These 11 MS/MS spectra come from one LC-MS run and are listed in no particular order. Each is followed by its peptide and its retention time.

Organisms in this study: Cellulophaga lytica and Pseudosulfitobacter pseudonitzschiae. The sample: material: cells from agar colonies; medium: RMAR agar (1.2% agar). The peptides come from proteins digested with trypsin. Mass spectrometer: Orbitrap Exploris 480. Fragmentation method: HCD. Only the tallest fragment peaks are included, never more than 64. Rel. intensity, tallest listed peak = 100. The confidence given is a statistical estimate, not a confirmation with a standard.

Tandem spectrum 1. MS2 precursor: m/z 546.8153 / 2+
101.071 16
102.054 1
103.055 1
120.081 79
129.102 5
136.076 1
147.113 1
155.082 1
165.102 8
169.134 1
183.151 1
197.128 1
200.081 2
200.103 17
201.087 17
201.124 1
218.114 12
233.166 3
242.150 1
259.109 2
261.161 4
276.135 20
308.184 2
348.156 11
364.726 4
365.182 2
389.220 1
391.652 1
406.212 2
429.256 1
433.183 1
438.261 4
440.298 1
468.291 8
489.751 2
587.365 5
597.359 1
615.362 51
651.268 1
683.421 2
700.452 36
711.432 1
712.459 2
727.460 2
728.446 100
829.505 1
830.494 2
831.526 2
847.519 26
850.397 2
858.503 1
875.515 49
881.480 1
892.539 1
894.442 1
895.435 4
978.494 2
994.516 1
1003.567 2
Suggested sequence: RPTIFIFQA
Estimated confidence: very high, 99%
Fragment matches:
101.071 16 imm(Q)
102.054 1 none
103.055 1 none
120.081 79 imm(F)
129.102 5 none
136.076 1 none
147.113 1 none
155.082 1 none
165.102 8 none
169.134 1 none
183.151 1 none
197.128 1 none
200.081 2 none
200.103 17 y2-H2O
201.087 17 y2-NH3
201.124 1 none
218.114 12 y2
233.166 3 int. IF-CO
242.150 1 none
259.109 2 none
261.161 4 int. IF
276.135 20 int. FQ
308.184 2 b5++
348.156 11 y3-NH3
364.726 4 b6++
365.182 2 y3
389.220 1 int. IFQ
391.652 1 none
406.212 2 none
429.256 1 b7-H2O++
433.183 1 none
438.261 4 b7++
440.298 1 a4
468.291 8 b4
489.751 2 none
587.365 5 a5
597.359 1 none
615.362 51 b5
651.268 1 none
683.421 2 none
700.452 36 a6
711.432 1 none
712.459 2 none
727.460 2 none
728.446 100 b6
829.505 1 none
830.494 2 none
831.526 2 none
847.519 26 a7
850.397 2 none
858.503 1 none
875.515 49 b7
881.480 1 none
892.539 1 none
894.442 1 none
895.435 4 none
978.494 2 none
994.516 1 none
1003.567 2 b8
RT (min): 39.3

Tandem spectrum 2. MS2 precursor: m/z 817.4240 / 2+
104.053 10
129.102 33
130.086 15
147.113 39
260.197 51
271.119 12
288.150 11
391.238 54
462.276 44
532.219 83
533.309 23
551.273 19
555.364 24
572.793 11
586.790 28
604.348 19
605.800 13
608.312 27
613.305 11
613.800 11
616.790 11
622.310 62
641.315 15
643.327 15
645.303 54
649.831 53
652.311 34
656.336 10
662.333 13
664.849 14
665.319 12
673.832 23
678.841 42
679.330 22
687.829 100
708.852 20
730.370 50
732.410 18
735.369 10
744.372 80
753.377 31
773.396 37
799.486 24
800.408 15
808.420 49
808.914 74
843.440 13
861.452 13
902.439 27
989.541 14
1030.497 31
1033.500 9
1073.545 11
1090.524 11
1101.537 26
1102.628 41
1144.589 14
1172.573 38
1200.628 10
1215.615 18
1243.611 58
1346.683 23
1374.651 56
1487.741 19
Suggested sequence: MREDIKEQAAAMLK
Estimated confidence: very high, 99%
Fragment matches:
104.053 10 imm(M)
129.102 33 y1-H2O
130.086 15 y1-NH3
147.113 39 y1
260.197 51 y2
271.119 12 b2-NH3
288.150 11 b2
391.238 54 y3
462.276 44 y4
532.219 83 b4
533.309 23 y5
551.273 19 b9++
555.364 24 none
572.793 11 none
586.790 28 b10++
604.348 19 y6
605.800 13 none
608.312 27 none
613.305 11 b11-H2O++
613.800 11 b11-NH3++
616.790 11 none
622.310 62 b11++
641.315 15 none
643.327 15 none
645.303 54 b5
649.831 53 none
652.311 34 none
656.336 10 none
662.333 13 none
664.849 14 y12-H2O++
665.319 12 none
673.832 23 none
678.841 42 none
679.330 22 none
687.829 100 b12++
708.852 20 none
730.370 50 none
732.410 18 y7
735.369 10 b13-H2O++
744.372 80 b13++
753.377 31 none
773.396 37 b6
799.486 24 none
800.408 15 none
808.420 49 parent-H2O++
808.914 74 parent-NH3++
843.440 13 y8-H2O
861.452 13 y8
902.439 27 b7
989.541 14 y9
1030.497 31 b8
1033.500 9 none
1073.545 11 a9
1090.524 11 none
1101.537 26 b9
1102.628 41 y10
1144.589 14 none
1172.573 38 b10
1200.628 10 y11-NH3
1215.615 18 a11
1243.611 58 b11
1346.683 23 none
1374.651 56 b12
1487.741 19 b13
RT (min): 24.2

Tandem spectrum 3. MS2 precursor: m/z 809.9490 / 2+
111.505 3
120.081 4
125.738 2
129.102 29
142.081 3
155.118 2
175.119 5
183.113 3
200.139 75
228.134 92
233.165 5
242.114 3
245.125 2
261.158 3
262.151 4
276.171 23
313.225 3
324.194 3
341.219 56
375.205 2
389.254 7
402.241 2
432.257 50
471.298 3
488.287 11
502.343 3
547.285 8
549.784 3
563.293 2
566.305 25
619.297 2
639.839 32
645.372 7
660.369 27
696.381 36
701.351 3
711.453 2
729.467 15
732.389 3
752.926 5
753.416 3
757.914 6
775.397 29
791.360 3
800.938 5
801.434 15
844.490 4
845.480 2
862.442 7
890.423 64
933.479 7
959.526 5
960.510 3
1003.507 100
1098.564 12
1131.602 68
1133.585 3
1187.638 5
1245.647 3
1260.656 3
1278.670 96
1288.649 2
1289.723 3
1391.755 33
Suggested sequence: NIIFKIDDIDGISR
Estimated confidence: very high, 99%
Fragment matches:
111.505 3 none
120.081 4 imm(F)
125.738 2 none
129.102 29 none
142.081 3 none
155.118 2 none
175.119 5 y1
183.113 3 none
200.139 75 a2
228.134 92 b2
233.165 5 int. IF-CO
242.114 3 none
245.125 2 y2-NH3
261.158 3 int. IF
262.151 4 y2
276.171 23 int. FK
313.225 3 a3
324.194 3 b3-NH3
341.219 56 b3
375.205 2 none
389.254 7 int. IFK
402.241 2 none
432.257 50 y4
471.298 3 none
488.287 11 b4
502.343 3 int. IIFK
547.285 8 y5
549.784 3 none
563.293 2 none
566.305 25 y10++
619.297 2 none
639.839 32 y11++
645.372 7 none
660.369 27 y6
696.381 36 y12++
701.351 3 none
711.453 2 b6-H2O
729.467 15 b6
732.389 3 none
752.926 5 y13++
753.416 3 none
757.914 6 none
775.397 29 y7
791.360 3 none
800.938 5 parent-H2O++
801.434 15 parent-NH3++
844.490 4 b7
845.480 2 none
862.442 7 none
890.423 64 y8
933.479 7 none
959.526 5 b8
960.510 3 none
1003.507 100 y9
1098.564 12 none
1131.602 68 y10
1133.585 3 none
1187.638 5 b10
1245.647 3 none
1260.656 3 y11-H2O
1278.670 96 y11
1288.649 2 none
1289.723 3 none
1391.755 33 y12
RT (min): 34.9

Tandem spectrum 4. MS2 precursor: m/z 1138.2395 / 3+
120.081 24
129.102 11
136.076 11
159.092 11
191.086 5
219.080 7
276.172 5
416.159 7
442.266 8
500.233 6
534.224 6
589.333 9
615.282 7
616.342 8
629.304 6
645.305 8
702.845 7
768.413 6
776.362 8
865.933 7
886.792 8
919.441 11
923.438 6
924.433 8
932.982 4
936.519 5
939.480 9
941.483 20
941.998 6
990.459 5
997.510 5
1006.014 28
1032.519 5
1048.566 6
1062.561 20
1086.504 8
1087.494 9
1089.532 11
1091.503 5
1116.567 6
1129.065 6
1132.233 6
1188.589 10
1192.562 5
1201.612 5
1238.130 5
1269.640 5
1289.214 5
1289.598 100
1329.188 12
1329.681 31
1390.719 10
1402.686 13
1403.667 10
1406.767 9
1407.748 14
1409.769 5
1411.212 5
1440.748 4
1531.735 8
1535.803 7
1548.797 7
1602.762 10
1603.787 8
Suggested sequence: SMVDTVNKDVVSFLFKAELPTGDTSDIQEAR
Estimated confidence: very high, 99%
Fragment matches:
120.081 24 imm(F)
129.102 11 none
136.076 11 none
159.092 11 none
191.086 5 a2
219.080 7 b2
276.172 5 int. FK
416.159 7 none
442.266 8 int. KDVV
500.233 6 none
534.224 6 b5
589.333 9 none
615.282 7 b6-H2O
616.342 8 y5
629.304 6 b12-H2O++
645.305 8 y12++
702.845 7 b13-H2O++
768.413 6 none
776.362 8 none
865.933 7 y16++
886.792 8 none
919.441 11 y8
923.438 6 none
924.433 8 none
932.982 4 b17-NH3++
936.519 5 none
939.480 9 y17++
941.483 20 b17++
941.998 6 none
990.459 5 b9
997.510 5 b18-NH3++
1006.014 28 b18++
1032.519 5 y28+++
1048.566 6 none
1062.561 20 b19++
1086.504 8 none
1087.494 9 none
1089.532 11 b10
1091.503 5 y10
1116.567 6 none
1129.065 6 none
1132.233 6 parent-H2O+++
1188.589 10 b11
1192.562 5 y11
1201.612 5 none
1238.130 5 none
1269.640 5 y23++
1289.214 5 none
1289.598 100 y12
1329.188 12 none
1329.681 31 none
1390.719 10 y25++
1402.686 13 y13
1403.667 10 none
1406.767 9 none
1407.748 14 none
1409.769 5 none
1411.212 5 none
1440.748 4 none
1531.735 8 y14
1535.803 7 b14
1548.797 7 none
1602.762 10 y15
1603.787 8 none
RT (min): 48.6

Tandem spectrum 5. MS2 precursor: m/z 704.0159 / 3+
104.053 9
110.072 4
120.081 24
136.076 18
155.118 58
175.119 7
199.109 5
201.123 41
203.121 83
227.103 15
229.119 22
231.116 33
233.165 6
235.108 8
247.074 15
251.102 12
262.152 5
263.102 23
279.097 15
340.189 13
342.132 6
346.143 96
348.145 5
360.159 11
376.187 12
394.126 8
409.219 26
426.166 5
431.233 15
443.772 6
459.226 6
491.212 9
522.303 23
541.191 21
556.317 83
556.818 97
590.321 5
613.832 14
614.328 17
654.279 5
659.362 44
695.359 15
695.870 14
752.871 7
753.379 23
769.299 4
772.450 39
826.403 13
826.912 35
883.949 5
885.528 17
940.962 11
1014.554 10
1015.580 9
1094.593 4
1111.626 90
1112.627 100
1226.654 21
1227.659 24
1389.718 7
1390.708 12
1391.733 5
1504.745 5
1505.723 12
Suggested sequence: VMDIFDYDPEILHIFSR
Estimated confidence: very high, 99%
Fragment matches:
104.053 9 imm(M)
110.072 4 imm(H)
120.081 24 imm(F)
136.076 18 imm(Y)
155.118 58 none
175.119 7 y1
199.109 5 int. PE-CO
201.123 41 int. DI-CO
203.121 83 a2
227.103 15 int. PE
229.119 22 int. DI
231.116 33 b2
233.165 6 none
235.108 8 int. FS
247.074 15 int. MD
251.102 12 int. DY-CO
262.152 5 y2
263.102 23 int. FD
279.097 15 int. DY
340.189 13 int. PEI
342.132 6 int. DPE
346.143 96 b3
348.145 5 none
360.159 11 int. MDI
376.187 12 int. DIF
394.126 8 int. DYD
409.219 26 y3
426.166 5 int. FDY
431.233 15 a4
443.772 6 none
459.226 6 b4
491.212 9 int. DIFD
522.303 23 y4
541.191 21 int. FDYD
556.317 83 y9++
556.818 97 y9++ M+1
590.321 5 none
613.832 14 y10++
614.328 17 y10++ M+1
654.279 5 none
659.362 44 y5
695.359 15 y11++
695.870 14 none
752.871 7 y12++
753.379 23 none
769.299 4 none
772.450 39 y6
826.403 13 y13++
826.912 35 none
883.949 5 none
885.528 17 y7
940.962 11 none
1014.554 10 none
1015.580 9 none
1094.593 4 y9-NH3
1111.626 90 y9
1112.627 100 y9 M+1
1226.654 21 y10
1227.659 24 y10 M+1
1389.718 7 y11
1390.708 12 none
1391.733 5 none
1504.745 5 y12
1505.723 12 none
RT (min): 52.5

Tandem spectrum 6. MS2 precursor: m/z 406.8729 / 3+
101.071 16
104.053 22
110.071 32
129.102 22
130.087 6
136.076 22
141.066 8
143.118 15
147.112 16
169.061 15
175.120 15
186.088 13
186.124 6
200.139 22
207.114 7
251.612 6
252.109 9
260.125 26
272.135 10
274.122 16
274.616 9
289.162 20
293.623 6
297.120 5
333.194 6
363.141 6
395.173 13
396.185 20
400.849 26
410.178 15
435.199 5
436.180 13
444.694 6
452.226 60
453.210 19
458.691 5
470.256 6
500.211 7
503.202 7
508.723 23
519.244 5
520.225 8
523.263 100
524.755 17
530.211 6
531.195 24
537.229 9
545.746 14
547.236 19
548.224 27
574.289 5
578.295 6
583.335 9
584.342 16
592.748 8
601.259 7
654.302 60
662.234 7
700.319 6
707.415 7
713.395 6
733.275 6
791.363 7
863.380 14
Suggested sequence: AVGKYEQMHR
Estimated confidence: very high, 99%
Fragment matches:
101.071 16 imm(Q)
104.053 22 imm(M)
110.071 32 imm(H)
129.102 22 none
130.087 6 none
136.076 22 imm(Y)
141.066 8 none
143.118 15 a2
147.112 16 none
169.061 15 none
175.120 15 y1
186.088 13 none
186.124 6 none
200.139 22 a3
207.114 7 none
251.612 6 none
252.109 9 none
260.125 26 none
272.135 10 none
274.122 16 none
274.616 9 none
289.162 20 none
293.623 6 none
297.120 5 none
333.194 6 none
363.141 6 none
395.173 13 none
396.185 20 none
400.849 26 none
410.178 15 none
435.199 5 none
436.180 13 none
444.694 6 none
452.226 60 none
453.210 19 none
458.691 5 none
470.256 6 none
500.211 7 none
503.202 7 none
508.723 23 none
519.244 5 none
520.225 8 none
523.263 100 none
524.755 17 y8++
530.211 6 none
531.195 24 none
537.229 9 none
545.746 14 none
547.236 19 none
548.224 27 none
574.289 5 y9++
578.295 6 none
583.335 9 none
584.342 16 none
592.748 8 none
601.259 7 none
654.302 60 none
662.234 7 none
700.319 6 y5
707.415 7 none
713.395 6 none
733.275 6 none
791.363 7 none
863.380 14 y6
Probable second peptide in the scan: QGQNHMAYNR, charge 3, m/z 406.85; its peaks: b2 186.088, y2 289.162, y3 452.226, y4 523.263, y5 654.302, y6 791.363
RT (min): 8.1

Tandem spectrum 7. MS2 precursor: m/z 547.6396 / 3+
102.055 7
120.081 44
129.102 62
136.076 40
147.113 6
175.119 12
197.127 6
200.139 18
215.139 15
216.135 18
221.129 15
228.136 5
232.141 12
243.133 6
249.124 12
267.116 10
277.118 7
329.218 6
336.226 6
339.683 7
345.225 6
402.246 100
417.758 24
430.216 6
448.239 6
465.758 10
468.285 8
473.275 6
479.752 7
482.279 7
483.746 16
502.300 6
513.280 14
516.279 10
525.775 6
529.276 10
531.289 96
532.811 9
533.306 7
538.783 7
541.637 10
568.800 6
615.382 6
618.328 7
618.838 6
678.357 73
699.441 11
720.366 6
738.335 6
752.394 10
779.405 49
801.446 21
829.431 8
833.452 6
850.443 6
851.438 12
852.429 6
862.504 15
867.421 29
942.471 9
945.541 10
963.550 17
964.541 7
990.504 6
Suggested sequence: SKIKELYTFEGLGR
Estimated confidence: very high, 99%
Fragment matches:
102.055 7 imm(E)
120.081 44 imm(F)
129.102 62 none
136.076 40 imm(Y)
147.113 6 none
175.119 12 y1
197.127 6 none
200.139 18 none
215.139 15 int. EL-CO
216.135 18 b2
221.129 15 int. TF-CO
228.136 5 int. GLG
232.141 12 y2
243.133 6 int. EL
249.124 12 int. TF
267.116 10 none
277.118 7 int. FE
329.218 6 b3
336.226 6 none
339.683 7 y6++
345.225 6 y3
402.246 100 y4
417.758 24 none
430.216 6 none
448.239 6 none
465.758 10 none
468.285 8 none
473.275 6 b8-H2O++
479.752 7 none
482.279 7 b8++
483.746 16 none
502.300 6 none
513.280 14 y5-H2O
516.279 10 none
525.775 6 none
529.276 10 none
531.289 96 y5
532.811 9 none
533.306 7 none
538.783 7 none
541.637 10 parent-H2O+++
568.800 6 none
615.382 6 none
618.328 7 none
618.838 6 none
678.357 73 y6
699.441 11 b6
720.366 6 none
738.335 6 none
752.394 10 none
779.405 49 y7
801.446 21 none
829.431 8 none
833.452 6 none
850.443 6 none
851.438 12 none
852.429 6 none
862.504 15 b7
867.421 29 none
942.471 9 y8
945.541 10 b8-H2O
963.550 17 b8
964.541 7 none
990.504 6 none
RT (min): 27.4

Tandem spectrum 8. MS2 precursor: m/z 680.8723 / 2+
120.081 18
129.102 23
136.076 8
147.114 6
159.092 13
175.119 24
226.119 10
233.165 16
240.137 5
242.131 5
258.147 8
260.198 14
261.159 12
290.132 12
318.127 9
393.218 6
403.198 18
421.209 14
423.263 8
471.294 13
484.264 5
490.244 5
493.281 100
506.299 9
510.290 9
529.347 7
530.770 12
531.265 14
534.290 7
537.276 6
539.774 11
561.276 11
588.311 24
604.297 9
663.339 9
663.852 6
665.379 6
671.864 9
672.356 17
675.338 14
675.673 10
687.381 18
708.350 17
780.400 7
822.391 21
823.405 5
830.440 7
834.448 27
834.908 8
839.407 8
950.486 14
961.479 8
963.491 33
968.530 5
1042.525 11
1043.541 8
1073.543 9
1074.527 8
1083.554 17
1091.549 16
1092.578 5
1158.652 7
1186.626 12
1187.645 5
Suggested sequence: FLDGNREQLIR
Estimated confidence: very high, 99%
Fragment matches:
120.081 18 imm(F)
129.102 23 none
136.076 8 none
147.114 6 none
159.092 13 none
175.119 24 y1
226.119 10 none
233.165 16 a2
240.137 5 none
242.131 5 none
258.147 8 none
260.198 14 none
261.159 12 b2
290.132 12 none
318.127 9 none
393.218 6 none
403.198 18 none
421.209 14 none
423.263 8 none
471.294 13 none
484.264 5 none
490.244 5 none
493.281 100 y8++
506.299 9 none
510.290 9 none
529.347 7 y4
530.770 12 none
531.265 14 none
534.290 7 none
537.276 6 b9++
539.774 11 none
561.276 11 none
588.311 24 none
604.297 9 none
663.339 9 none
663.852 6 none
665.379 6 none
671.864 9 parent-H2O++
672.356 17 parent-NH3++
675.338 14 none
675.673 10 none
687.381 18 none
708.350 17 none
780.400 7 none
822.391 21 none
823.405 5 none
830.440 7 none
834.448 27 none
834.908 8 none
839.407 8 none
950.486 14 none
961.479 8 none
963.491 33 none
968.530 5 y8-NH3
1042.525 11 none
1043.541 8 none
1073.543 9 b9
1074.527 8 none
1083.554 17 y9-NH3
1091.549 16 none
1092.578 5 none
1158.652 7 none
1186.626 12 b10
1187.645 5 none
Probable second peptide in the scan: RFGEAFNKQEFVTTNPR, charge 3, m/z 681.01; its peaks: b4 490.244, b5 561.276, y5 588.311, y6 687.381, b6 708.350, b7 822.391, y7 834.448, b8 950.486, y8 963.491, y9 1091.549
RT (min): 22.9

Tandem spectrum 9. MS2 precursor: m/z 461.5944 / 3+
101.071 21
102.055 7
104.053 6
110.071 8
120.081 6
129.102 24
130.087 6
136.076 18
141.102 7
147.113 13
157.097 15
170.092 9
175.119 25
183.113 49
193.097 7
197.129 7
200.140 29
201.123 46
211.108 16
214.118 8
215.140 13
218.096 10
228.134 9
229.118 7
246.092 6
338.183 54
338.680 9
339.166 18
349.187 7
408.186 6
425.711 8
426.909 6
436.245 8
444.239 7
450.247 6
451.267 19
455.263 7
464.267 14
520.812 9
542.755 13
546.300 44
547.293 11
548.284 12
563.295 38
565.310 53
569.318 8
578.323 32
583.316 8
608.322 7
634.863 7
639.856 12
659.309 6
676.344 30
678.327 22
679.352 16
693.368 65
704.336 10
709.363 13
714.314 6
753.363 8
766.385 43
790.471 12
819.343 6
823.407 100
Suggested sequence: NIDIHTTKELAK
Estimated confidence: very high, 99%
Fragment matches:
101.071 21 none
102.055 7 imm(E)
104.053 6 none
110.071 8 imm(H)
120.081 6 none
129.102 24 y1-H2O
130.087 6 y1-NH3
136.076 18 none
141.102 7 none
147.113 13 y1
157.097 15 none
170.092 9 none
175.119 25 none
183.113 49 none
193.097 7 none
197.129 7 none
200.140 29 a2
201.123 46 y2-NH3
211.108 16 b2-NH3
214.118 8 none
215.140 13 none
218.096 10 none
228.134 9 b2
229.118 7 none
246.092 6 none
338.183 54 none
338.680 9 none
339.166 18 b6-NH3++
349.187 7 none
408.186 6 none
425.711 8 none
426.909 6 none
436.245 8 none
444.239 7 none
450.247 6 none
451.267 19 none
455.263 7 y8-H2O++
464.267 14 y8++
520.812 9 y9++
542.755 13 none
546.300 44 none
547.293 11 none
548.284 12 none
563.295 38 none
565.310 53 none
569.318 8 y10-H2O++
578.323 32 y10++
583.316 8 b10++
608.322 7 none
634.863 7 y11++
639.856 12 none
659.309 6 none
676.344 30 b6-H2O
678.327 22 none
679.352 16 none
693.368 65 none
704.336 10 none
709.363 13 none
714.314 6 none
753.363 8 none
766.385 43 none
790.471 12 y7
819.343 6 none
823.407 100 none
RT (min): 14.7

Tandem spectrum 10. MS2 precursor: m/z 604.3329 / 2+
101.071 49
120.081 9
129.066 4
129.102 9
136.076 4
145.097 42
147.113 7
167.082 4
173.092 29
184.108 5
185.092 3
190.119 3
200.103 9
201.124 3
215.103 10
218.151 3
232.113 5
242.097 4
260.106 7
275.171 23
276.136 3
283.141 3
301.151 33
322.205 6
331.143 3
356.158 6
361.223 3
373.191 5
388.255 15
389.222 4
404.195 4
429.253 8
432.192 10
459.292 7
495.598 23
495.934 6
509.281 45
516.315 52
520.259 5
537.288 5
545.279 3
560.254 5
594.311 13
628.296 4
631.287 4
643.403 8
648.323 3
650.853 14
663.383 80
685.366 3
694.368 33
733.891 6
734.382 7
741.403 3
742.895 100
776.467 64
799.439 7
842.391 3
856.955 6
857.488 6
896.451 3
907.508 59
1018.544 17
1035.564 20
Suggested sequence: TAQMLFGAIGAK
Estimated confidence: very high, 99%
Fragment matches:
101.071 49 imm(Q)
120.081 9 imm(F)
129.066 4 int. GA
129.102 9 y1-H2O
136.076 4 none
145.097 42 a2
147.113 7 y1
167.082 4 none
173.092 29 b2
184.108 5 none
185.092 3 none
190.119 3 none
200.103 9 int. AQ
201.124 3 y2-NH3
215.103 10 none
218.151 3 y2
232.113 5 int. QM-CO
242.097 4 none
260.106 7 int. QM
275.171 23 y3
276.136 3 int. FGA
283.141 3 b3-H2O
301.151 33 b3
322.205 6 none
331.143 3 int. AQM
356.158 6 none
361.223 3 none
373.191 5 int. QML
388.255 15 y4
389.222 4 int. LFGA
404.195 4 a4
429.253 8 none
432.192 10 b4
459.292 7 y5
495.598 23 none
495.934 6 none
509.281 45 none
516.315 52 y6
520.259 5 int. QMLF
537.288 5 none
545.279 3 b5
560.254 5 none
594.311 13 none
628.296 4 none
631.287 4 none
643.403 8 none
648.323 3 none
650.853 14 none
663.383 80 y7
685.366 3 none
694.368 33 none
733.891 6 none
734.382 7 none
741.403 3 none
742.895 100 none
776.467 64 y8
799.439 7 none
842.391 3 none
856.955 6 none
857.488 6 none
896.451 3 none
907.508 59 y9
1018.544 17 y10-NH3
1035.564 20 y10
RT (min): 32.9

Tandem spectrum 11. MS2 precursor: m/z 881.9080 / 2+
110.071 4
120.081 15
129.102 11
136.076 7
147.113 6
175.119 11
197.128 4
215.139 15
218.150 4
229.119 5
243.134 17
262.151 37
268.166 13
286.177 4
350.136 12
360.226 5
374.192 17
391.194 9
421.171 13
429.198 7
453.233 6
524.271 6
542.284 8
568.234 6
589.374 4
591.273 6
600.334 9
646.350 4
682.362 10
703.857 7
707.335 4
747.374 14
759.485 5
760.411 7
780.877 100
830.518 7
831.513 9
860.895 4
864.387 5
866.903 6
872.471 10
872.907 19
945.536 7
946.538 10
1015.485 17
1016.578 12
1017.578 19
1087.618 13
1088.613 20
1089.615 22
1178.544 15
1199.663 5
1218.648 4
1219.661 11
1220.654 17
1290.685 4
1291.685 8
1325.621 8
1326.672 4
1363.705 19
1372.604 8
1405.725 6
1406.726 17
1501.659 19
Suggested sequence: SDFAFYGLDRAEESR
Estimated confidence: very high, 99%
Fragment matches:
110.071 4 none
120.081 15 imm(F)
129.102 11 none
136.076 7 imm(Y)
147.113 6 none
175.119 11 y1
197.128 4 none
215.139 15 none
218.150 4 none
229.119 5 int. LD
243.134 17 none
262.151 37 y2
268.166 13 none
286.177 4 none
350.136 12 b3
360.226 5 none
374.192 17 none
391.194 9 y3
421.171 13 b4
429.198 7 none
453.233 6 none
524.271 6 none
542.284 8 none
568.234 6 b5
589.374 4 none
591.273 6 y5
600.334 9 none
646.350 4 none
682.362 10 none
703.857 7 none
707.335 4 y12++
747.374 14 y6
759.485 5 none
760.411 7 none
780.877 100 y13++
830.518 7 none
831.513 9 none
860.895 4 none
864.387 5 none
866.903 6 none
872.471 10 none
872.907 19 parent-H2O++
945.536 7 none
946.538 10 none
1015.485 17 y9-NH3
1016.578 12 none
1017.578 19 none
1087.618 13 none
1088.613 20 none
1089.615 22 none
1178.544 15 y10-NH3
1199.663 5 none
1218.648 4 none
1219.661 11 none
1220.654 17 none
1290.685 4 none
1291.685 8 none
1325.621 8 y11-NH3
1326.672 4 none
1363.705 19 none
1372.604 8 b12
1405.725 6 none
1406.726 17 none
1501.659 19 b13
RT (min): 30.6